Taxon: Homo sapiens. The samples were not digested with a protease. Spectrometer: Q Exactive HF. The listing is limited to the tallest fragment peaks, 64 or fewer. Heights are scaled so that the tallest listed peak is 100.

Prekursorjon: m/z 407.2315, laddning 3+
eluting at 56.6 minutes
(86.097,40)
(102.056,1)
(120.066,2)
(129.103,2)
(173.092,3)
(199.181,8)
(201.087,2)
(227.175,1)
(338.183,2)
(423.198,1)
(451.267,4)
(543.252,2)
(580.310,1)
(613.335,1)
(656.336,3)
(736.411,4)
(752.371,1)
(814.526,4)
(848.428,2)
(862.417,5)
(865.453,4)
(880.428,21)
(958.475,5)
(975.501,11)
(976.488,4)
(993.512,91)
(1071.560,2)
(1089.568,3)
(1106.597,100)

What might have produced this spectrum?
* ILQEREYRL (confidence 0.99)

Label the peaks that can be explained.
y8 = 1106.597; y7 = 993.512; immonium L/I = 86.097; y7-H2O = 975.501; a2 = 199.181; y7-NH3 = 976.488; y3 = 451.267; y5 = 736.411; y6 = 865.453; y8-NH3 = 1089.568; y6-NH3 = 848.428; b8-NH3 = 1071.560; internal QERE = 543.252; b2 = 227.175; immonium E = 102.056; y4 = 580.310

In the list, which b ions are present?
b2.